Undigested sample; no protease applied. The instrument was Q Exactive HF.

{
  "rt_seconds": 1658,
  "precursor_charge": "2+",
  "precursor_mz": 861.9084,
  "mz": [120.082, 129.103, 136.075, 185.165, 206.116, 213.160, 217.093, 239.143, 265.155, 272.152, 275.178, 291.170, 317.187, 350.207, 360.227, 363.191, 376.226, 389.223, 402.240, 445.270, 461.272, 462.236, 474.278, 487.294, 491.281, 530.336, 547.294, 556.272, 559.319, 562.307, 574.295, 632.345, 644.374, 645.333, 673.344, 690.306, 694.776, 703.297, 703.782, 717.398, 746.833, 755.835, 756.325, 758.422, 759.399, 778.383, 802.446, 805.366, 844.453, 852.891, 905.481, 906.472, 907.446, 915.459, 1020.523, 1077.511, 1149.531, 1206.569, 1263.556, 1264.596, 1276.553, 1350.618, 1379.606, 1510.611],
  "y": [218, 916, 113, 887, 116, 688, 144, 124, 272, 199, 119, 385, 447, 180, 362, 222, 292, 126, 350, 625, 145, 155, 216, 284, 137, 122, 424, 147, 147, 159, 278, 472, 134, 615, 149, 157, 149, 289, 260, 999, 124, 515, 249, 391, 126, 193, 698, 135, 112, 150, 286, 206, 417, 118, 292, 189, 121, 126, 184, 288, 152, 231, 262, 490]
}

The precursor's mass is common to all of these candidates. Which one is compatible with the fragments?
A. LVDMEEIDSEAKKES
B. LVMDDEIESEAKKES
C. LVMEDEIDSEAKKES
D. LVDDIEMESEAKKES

Choose B, LVMDDEIESEAKKES.

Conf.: confident, 99%
Assigned peaks: 185.165 (a2) | 213.160 (b2) | 363.191 (y3) | 491.281 (y4) | 673.344 (y6-H2O) | 690.306 (y12^2) | 703.297 (b6) | 746.833 (y13-H2O^2) | 755.835 (y13^2) | 778.383 (y7) | 805.366 (y14^2) | 852.891 (parent-H2O^2) | 907.446 (y8) | 1020.523 (y9) | 1264.596 (y11) | 1379.606 (y12)